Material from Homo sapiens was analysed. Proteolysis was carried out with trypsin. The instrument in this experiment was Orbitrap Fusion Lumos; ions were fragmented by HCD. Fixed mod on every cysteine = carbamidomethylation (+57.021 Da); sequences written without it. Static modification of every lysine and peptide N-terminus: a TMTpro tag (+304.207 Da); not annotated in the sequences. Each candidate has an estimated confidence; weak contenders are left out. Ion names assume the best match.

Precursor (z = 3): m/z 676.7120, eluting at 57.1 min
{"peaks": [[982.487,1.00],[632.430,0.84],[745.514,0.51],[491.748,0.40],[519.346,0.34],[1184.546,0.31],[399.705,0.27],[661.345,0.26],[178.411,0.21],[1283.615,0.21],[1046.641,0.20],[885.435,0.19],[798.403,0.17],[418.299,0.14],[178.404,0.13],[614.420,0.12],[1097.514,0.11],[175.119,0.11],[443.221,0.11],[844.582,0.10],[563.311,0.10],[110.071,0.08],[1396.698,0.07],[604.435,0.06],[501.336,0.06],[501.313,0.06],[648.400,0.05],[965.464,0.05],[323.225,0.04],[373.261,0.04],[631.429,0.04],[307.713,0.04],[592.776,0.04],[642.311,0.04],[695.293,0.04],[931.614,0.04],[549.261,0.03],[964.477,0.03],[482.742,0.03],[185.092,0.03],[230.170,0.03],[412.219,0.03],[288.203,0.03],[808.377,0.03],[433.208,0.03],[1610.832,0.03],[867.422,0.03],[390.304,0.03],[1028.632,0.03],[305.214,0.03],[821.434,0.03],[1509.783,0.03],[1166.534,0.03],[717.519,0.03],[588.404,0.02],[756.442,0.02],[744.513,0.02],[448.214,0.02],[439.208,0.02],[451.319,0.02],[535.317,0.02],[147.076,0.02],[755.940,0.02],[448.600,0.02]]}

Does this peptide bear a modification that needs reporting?
No modifications to list.

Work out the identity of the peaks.
175.119 [y1 +R], 288.203 [y2 +L], 501.313 [y4 +NV], 661.345 [y5 +C], 798.403 [y6 +H], 399.705 [y6(2+)], 885.435 [y7 +S], 443.221 [y7(2+)], 982.487 [y8 +P], 491.748 [y8(2+)], 1097.514 [y9 +D], 549.261 [y9(2+)], 1184.546 [y10 +S], 592.776 [y10(2+)], 1283.615 [y11 +V], 642.311 [y11(2+)], 1396.698 [y12 +I], 1509.783 [y13 +I], 1610.832 [y14 +T], 418.299 [b1 +L], 519.346 [b2 +T], 632.430 [b3 +I], 745.514 [b4 +I], 844.582 [b5 +V], 931.614 [b6 +S], 1046.641 [b7 +D], 821.434 [b12(2+)], 867.422 [y7-H2O], 964.477 [y8-H2O], 965.464 [y8-NH3], 482.742 [y8-H2O(2+)], 1166.534 [y10-H2O], 501.336 [b2-H2O], 614.420 [b3-H2O], 1028.632 [b7-H2O], 390.304 [a1], 604.435 [a3], 717.519 [a4], 185.092 [internal PS], 695.293 [internal PSHCNV], 110.071 [immonium H], 305.214 [cleaved tag]

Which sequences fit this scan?
#1 LTIIVSDPSHCNVLR: 99%

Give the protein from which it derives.
Ribonuclease P protein subunit p30 (RPP30, P78346), residues 77 to 91.

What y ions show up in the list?
y1, y2, y4, y5, y6, y7, y8, y9, y10, y11, y12, y13 and y14.

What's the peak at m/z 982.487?
Ion: y8. m/z: 982.487. Corresponds to the last 8 residues (PSHCNVLR), charge 1+.